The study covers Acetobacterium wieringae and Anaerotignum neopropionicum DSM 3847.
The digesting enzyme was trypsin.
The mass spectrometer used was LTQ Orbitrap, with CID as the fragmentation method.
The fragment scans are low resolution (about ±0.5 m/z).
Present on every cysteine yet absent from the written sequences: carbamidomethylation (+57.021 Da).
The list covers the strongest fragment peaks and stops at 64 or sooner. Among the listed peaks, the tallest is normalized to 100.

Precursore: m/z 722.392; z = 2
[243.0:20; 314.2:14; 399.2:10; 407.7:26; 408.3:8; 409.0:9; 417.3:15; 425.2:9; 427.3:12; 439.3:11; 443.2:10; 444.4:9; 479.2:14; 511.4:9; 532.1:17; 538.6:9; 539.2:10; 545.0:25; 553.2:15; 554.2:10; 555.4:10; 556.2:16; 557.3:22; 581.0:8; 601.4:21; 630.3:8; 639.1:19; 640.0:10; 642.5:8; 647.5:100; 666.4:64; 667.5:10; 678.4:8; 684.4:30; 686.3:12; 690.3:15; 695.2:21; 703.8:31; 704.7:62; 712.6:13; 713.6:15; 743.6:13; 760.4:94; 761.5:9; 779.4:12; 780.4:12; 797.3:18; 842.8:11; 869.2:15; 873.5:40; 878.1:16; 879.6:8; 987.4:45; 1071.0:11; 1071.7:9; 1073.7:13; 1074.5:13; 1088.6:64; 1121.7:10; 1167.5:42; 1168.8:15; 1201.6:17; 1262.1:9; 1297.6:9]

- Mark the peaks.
  y4	417.3
y5	532.1
y6	647.5
y7	760.4
y8	873.5
y9	987.4
y10	1088.6
y10++	545.0
y11	1201.6
y11++	601.4
b2	243.0
b6	684.4
b7	797.3
b12	1297.6
y4-H2O	399.2
y6-NH3	630.3
b4-H2O	439.3
b5-H2O	553.2
b6-H2O	666.4
b7-H2O	779.4
b7-NH3	780.4
p-H2O++	713.6
b6-H2O 13C	667.5
y7 13C	761.5

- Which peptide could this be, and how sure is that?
    EIITNLLDDNGVK: 0.99